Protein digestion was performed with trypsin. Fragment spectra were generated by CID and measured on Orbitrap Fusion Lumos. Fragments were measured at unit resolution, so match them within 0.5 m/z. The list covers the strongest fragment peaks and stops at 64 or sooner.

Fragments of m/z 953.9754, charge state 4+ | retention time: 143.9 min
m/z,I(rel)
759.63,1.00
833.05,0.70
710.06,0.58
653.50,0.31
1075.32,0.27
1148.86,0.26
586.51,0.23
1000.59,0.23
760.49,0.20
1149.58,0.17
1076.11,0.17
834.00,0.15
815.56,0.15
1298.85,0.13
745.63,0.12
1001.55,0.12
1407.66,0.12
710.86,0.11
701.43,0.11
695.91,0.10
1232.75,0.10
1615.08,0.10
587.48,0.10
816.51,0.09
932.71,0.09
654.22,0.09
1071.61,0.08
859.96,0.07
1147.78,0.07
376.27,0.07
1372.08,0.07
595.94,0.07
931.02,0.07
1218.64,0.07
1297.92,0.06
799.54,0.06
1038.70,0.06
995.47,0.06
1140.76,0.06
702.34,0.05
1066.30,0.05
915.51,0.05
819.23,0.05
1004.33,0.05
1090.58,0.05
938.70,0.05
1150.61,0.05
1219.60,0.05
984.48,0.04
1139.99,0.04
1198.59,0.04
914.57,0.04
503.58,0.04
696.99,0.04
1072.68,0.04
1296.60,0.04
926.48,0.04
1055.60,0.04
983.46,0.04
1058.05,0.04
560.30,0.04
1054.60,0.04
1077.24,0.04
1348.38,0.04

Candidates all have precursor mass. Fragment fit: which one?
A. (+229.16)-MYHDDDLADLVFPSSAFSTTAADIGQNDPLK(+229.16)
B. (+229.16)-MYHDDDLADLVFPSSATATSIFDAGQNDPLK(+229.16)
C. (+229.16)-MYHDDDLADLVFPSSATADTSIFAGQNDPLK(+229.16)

C, which is (+229.16)-MYHDDDLADLVFPSSATADTSIFAGQNDPLK(+229.16).

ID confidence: firm
Fragment ions:
m/z 376.27: y1+
m/z 560.30: b7++
m/z 586.51: y3+
m/z 587.48: y3+ iso1
m/z 595.94: b8++
m/z 653.50: b9++
m/z 701.43: y4+
m/z 702.34: y4+ iso1
m/z 710.06: b10++ or y11++
m/z 759.63: b11++
m/z 815.56: y5+
m/z 816.51: y5+ iso1
m/z 833.05: b12++
m/z 926.48: y6-NH3+
m/z 1000.59: y7+
m/z 1001.55: y7+ iso1
m/z 1004.33: b16++
m/z 1071.61: y8+
m/z 1072.68: y8+ iso1
m/z 1075.32: y19++
m/z 1147.78: b19++
m/z 1148.86: y20++
m/z 1218.64: y9+
m/z 1219.60: y9+ iso1
m/z 1232.75: b21-H2O++
m/z 1407.66: b24++